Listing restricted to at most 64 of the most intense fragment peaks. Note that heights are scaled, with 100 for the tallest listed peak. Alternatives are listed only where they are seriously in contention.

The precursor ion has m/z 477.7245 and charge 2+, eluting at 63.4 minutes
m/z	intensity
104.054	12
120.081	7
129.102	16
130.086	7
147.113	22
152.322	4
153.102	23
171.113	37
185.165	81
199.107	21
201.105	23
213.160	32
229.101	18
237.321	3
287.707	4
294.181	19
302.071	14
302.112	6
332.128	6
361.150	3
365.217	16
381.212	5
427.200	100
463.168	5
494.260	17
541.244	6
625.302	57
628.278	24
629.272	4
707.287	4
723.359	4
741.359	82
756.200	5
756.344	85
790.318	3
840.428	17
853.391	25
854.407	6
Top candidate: TPMMEAFK (0.99)
Mods: none | Chemical formula: C42H67N9O12S2 | Theoretical neutral mass: 953.4351 Da | Mass error: -0.6 ppm | Cleavages seen: 7 of 7 | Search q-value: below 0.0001 | Residues the ladder does not order: none
Assignments: 104.054 [M immonium], 120.081 [F immonium], 129.102 [y1-H2O], 130.086 [y1-NH3], 147.113 [y1], 171.113 [a2], 199.107 [b2], 201.105 [internal PM-CO], 229.101 [internal PM], 294.181 [y2], 332.128 [internal MEA], 365.217 [y3], 427.200 [y7++], 463.168 [internal MMEA], 494.260 [y4], 625.302 [y5], 707.287 [internal PMMEAF], 756.344 [y6], 790.318 [b7-H2O], 853.391 [y7]

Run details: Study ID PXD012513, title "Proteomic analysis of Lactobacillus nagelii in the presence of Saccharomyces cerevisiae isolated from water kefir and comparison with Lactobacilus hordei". Cultures TCA-precipitated, acetone washed, urea lysis with glass-bead disruption, DTT reduction, chloroacetamide alkylation, trypsin digestion, C18 desalting; nanoLC C18 120 min gradient on Q Exactive HF, data-dependent HCD, label-free. Sample conditions: organism: Liquorilactobacillus hordei; strain: TMW 1.1822; material: whole culture cells; treatment: none (single culture); time: 10 hour; medium: water kefir medium. Proteolytic enzyme: trypsin. Tandem mass spectra were obtained on Q Exactive HF by means of HCD fragmentation.